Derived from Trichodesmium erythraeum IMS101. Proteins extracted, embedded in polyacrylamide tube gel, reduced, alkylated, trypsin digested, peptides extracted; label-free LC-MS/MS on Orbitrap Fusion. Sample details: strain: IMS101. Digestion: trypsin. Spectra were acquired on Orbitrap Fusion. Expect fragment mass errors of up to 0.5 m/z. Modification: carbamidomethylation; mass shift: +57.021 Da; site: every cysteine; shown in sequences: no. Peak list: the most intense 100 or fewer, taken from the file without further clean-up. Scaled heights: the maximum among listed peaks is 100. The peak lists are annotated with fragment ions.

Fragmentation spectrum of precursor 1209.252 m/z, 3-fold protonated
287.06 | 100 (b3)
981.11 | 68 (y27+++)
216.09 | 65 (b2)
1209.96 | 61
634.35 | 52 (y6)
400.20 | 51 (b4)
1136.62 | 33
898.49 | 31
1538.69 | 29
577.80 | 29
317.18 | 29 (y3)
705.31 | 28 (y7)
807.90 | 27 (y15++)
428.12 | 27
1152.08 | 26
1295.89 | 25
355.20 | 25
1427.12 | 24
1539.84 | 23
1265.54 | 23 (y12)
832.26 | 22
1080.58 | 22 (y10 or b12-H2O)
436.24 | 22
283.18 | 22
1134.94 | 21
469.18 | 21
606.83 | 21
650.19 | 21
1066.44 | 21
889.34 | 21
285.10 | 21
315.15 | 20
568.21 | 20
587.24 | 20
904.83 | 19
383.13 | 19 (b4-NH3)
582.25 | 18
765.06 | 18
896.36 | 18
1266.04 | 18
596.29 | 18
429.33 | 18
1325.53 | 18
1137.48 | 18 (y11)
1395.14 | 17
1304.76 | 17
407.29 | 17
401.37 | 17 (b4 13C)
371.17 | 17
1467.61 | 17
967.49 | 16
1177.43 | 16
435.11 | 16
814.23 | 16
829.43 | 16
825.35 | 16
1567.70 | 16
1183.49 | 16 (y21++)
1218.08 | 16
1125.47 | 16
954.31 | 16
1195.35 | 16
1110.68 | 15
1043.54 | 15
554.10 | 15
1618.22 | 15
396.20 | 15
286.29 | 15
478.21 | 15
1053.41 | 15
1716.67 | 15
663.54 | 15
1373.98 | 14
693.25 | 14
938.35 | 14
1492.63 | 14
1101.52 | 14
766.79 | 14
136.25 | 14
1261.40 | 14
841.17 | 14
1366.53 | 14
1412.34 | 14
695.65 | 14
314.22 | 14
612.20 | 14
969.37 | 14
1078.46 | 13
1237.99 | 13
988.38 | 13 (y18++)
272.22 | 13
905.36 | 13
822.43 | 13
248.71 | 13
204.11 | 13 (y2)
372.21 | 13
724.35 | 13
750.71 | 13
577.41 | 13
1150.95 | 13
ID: SQALIDGAATAVYNKFPYTTTM[Oxidation]QGPN[Deamidated]YASTEIGK (prob. 0.70); SQALIDGAATAVYNKFPYTTTM[Oxidation]Q[Deamidated]GPNYASTEIGK (prob. 0.10)